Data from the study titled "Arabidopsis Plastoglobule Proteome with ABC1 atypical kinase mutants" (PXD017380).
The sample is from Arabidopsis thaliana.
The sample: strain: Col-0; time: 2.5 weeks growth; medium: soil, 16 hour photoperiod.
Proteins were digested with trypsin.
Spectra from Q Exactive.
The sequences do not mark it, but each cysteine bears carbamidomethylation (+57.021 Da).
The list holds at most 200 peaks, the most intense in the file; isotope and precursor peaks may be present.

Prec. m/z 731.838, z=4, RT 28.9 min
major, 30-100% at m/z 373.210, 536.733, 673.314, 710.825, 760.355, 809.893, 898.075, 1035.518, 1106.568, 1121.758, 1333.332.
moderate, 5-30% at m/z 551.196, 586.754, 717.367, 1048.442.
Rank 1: SFPDEKNEETEVVTETNEEKTDPEK
Probability correct: 0.60
Precursor neutral mass: 2923.323 Da
Labelled peaks: {"710.825": "y12++", "760.355": "y13++", "373.210": "y3", "536.733": "y9-NH3++", "809.893": "y14++", "717.367": "y6"}